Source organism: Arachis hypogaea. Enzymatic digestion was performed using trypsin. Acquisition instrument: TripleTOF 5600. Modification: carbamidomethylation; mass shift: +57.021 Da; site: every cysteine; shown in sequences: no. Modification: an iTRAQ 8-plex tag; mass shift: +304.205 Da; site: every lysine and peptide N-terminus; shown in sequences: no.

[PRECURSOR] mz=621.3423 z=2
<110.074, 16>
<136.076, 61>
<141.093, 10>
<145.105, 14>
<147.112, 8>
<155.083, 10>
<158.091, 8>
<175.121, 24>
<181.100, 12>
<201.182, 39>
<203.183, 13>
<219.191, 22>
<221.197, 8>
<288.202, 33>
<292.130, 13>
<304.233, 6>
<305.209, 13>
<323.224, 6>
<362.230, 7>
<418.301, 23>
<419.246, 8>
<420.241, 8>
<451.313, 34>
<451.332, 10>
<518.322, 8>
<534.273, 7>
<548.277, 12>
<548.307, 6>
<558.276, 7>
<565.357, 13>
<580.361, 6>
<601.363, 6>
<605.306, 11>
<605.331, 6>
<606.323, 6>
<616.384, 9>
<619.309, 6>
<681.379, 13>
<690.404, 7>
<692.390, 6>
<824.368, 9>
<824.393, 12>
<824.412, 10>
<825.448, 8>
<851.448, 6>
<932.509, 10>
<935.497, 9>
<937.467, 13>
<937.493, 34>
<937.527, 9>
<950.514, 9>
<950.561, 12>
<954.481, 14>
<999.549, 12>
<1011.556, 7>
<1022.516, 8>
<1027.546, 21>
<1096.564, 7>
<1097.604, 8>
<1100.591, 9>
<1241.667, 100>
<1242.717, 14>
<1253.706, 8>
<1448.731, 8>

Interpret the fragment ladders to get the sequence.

Neutral mass 1240.670 Da (precursor m/z 621.3423, 2+).

In the y series, reading runs from the C-terminus and begins at water plus a proton (19.018):
y1 175.121: +156.103 = R
y2 288.202: +113.081 = L/I
y4 548.277: +260.075 = tentatively E + M, order unknown
y6 824.393: +276.116 = tentatively E + F, order unknown
From the final y ion to the whole peptide (MH+): 417.28 = L/I with the terminal +304.21

b series, read from the N-terminus, beginning at a proton (1.007):
b1 418.301: +417.294 = L/I with the terminal +304.21
b2 565.357: +147.056 = F
b4 825.448: +260.091 = tentatively E + M, order unknown
b5 954.481: +129.033 = E
What remains between the final b ion and the whole peptide (MH+, less water)? 269.19 = tentatively L/I + R, order unknown

Across the two ladders, b 565.357 to the complement of y 548.277: 129.05 = E
Across the two ladders, b 825.448 to the complement of y 548.277: 131.04 = M

The peptide that matches is LFEMELR, with a calculated mass of 1240.679 Da. The masses do not tell L from I, so that choice is not read from the ladders.

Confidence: very high, 99%
Matched peaks:
ion	m/z
y2	288.202
y1	175.121
b1	418.301
b5	954.481
tag ion	305.209
b2	565.357
y4	548.277
y6	824.393
y1-NH3	158.091
b4	825.448